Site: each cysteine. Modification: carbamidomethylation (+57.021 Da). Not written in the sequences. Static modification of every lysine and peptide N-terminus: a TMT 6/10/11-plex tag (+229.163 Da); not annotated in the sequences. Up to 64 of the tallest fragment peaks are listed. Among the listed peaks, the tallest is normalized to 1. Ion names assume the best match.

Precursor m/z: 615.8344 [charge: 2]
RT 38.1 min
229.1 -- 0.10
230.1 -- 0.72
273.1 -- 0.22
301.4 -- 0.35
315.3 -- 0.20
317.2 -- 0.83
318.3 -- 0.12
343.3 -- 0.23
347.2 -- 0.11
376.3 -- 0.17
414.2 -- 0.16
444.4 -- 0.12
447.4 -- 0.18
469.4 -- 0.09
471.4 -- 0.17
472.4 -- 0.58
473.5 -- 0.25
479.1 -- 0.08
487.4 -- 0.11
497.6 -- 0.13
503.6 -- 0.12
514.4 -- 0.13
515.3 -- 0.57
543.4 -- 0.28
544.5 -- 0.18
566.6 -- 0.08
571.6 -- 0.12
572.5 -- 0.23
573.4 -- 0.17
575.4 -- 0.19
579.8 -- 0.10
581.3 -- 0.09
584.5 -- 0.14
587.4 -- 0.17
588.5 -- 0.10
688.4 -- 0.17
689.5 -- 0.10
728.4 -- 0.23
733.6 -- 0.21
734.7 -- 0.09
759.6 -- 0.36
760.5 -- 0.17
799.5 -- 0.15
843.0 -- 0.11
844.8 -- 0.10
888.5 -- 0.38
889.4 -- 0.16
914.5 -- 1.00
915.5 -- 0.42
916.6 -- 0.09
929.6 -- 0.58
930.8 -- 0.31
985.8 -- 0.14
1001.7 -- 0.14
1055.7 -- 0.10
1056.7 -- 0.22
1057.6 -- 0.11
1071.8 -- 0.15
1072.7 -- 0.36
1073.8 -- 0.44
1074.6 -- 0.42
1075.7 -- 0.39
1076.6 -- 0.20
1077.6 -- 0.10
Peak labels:
mz,ion
315.3,a1
317.2,y3
343.3,b1
444.4,a2
472.4,b2
473.5,b2 13C
515.3,a3
543.4,b3
572.5,a4
688.4,y7
689.5,y7 13C
728.4,b5
759.6,y8
760.5,y8 13C
799.5,b6
888.5,y9
889.4,y9 13C
914.5,b7
915.5,b7 13C
1056.7,b9
1057.6,b9 13C
Sequence: LEAGQADAAR
P(correct): 99%
Also possible: none
Mods: only the fixed ones
Chemical formula: C48[13C]4H88N15[15N]O18
Precursor mass error: -2.0 ppm
Matched intensity: 45%
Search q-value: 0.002

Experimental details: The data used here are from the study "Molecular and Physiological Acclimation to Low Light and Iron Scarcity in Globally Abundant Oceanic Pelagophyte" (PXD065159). Biological source: Pelagomonas calceolata. Conditions of this sample: strain: CCMP1756; material: cells; medium: Aquil synthetic seawater; mixed conditions: iron replete, deplete and resupply at high and low light, day and night, plus pooled reference; fraction: 10. For digestion, trypsin was used. Peptides were fragmented with CID and the spectra were recorded on LTQ Orbitrap Velos. Fragments were measured at unit resolution, so match them within 0.5 m/z.